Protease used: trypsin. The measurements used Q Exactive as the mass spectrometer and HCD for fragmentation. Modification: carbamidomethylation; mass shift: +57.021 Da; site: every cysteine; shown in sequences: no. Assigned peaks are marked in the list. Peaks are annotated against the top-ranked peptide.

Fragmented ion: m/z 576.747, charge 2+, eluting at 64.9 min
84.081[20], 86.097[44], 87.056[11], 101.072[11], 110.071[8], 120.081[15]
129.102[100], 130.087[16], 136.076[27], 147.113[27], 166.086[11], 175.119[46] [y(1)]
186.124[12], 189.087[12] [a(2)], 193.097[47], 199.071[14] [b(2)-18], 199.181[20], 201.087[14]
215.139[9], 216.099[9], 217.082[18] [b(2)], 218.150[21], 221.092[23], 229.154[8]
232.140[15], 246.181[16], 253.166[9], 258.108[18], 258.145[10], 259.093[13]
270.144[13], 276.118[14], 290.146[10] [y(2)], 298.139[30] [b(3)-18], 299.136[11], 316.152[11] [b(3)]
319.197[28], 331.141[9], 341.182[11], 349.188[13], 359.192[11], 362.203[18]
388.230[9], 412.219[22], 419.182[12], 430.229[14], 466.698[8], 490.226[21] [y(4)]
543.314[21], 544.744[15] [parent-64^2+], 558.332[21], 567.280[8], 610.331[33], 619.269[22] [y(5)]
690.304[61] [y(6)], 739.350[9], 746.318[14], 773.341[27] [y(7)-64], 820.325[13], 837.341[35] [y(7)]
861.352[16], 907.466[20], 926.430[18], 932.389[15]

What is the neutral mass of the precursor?
Multiplying (m/z − 1.00728) by 2 gives a neutral mass of 1151.479 Da.

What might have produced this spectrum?
DTVM[Oxidation]AEAEDR, probability 0.99

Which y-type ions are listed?
y1, y2, y4, y5, y6 and y7.

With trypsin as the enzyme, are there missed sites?
Missed cleavages: none.